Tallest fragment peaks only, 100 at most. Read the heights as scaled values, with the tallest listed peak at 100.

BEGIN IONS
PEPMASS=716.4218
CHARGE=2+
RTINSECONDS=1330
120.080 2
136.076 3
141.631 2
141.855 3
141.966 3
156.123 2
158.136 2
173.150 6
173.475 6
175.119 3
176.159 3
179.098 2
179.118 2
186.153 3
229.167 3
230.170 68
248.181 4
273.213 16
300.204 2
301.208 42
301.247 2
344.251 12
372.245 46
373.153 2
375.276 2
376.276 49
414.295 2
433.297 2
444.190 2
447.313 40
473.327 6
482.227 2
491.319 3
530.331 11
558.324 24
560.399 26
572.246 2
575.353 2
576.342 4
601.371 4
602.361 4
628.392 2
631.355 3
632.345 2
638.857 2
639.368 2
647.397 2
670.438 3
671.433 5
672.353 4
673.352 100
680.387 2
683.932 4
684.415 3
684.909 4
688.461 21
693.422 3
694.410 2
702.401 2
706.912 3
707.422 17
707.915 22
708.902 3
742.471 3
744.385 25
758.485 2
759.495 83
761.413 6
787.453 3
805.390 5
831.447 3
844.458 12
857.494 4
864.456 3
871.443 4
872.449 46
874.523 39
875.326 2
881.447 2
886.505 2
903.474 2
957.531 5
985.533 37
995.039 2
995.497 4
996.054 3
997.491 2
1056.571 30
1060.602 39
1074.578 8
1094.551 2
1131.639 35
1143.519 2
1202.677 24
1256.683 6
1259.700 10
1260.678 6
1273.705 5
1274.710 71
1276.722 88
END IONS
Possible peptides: {"[TMT6plex]-AAWDAQLAK[TMT6plex]": "almost certain"}
PTMs: a TMT 6/10/11-plex tag on the N-terminus and a TMT 6/10/11-plex tag on K9; Formula: C60[13C]8H108N14[15N]2O17; Precursor mass error: +0.2 ppm; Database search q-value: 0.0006; Protein match: Thioredoxin H-type (TRXH, P80028); Order not fixed by the main ion series: none
Labelled peaks: 376.276 is y1+, 447.313 is y2+, 560.399 is y3+, 688.461 is y4+, 759.495 is y5+, 874.523 is y6+, 1060.602 is y7+, 1131.639 is y8+, 301.208 is b1+, 372.245 is b2+, 558.324 is b3+, 673.352 is b4+, 744.385 is b5+, 872.449 is b6+, 985.533 is b7+, 1056.571 is b8+, 671.433 is y4-NH3+, 742.471 is y5-NH3+, 857.494 is y6-NH3+, 273.213 is a1+, 344.251 is a2+, 530.331 is a3+, 844.458 is a6+, 707.422 is precursor-H2O++, 707.915 is precursor-NH3++, 373.153 is internal AWD, 444.190 is internal AWDA, 230.170 is tag ion

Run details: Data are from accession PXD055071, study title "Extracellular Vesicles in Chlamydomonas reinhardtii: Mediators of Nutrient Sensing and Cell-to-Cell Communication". The sample material stems from Chlamydomonas reinhardtii. The study examines extracellular vesicles released by the green microalga Chlamydomonas reinhardtii at different growth stages and under nitrogen depletion. EV proteomes were compared across logarithmic growth, nitrogen depletion and plateau (stationary) stage cultures, each in triplicate. Conditions of this sample: material: extracellular vesicles from culture medium. Cleaved with trypsin. Precursors were fragmented using HCD; instrument: Orbitrap Fusion.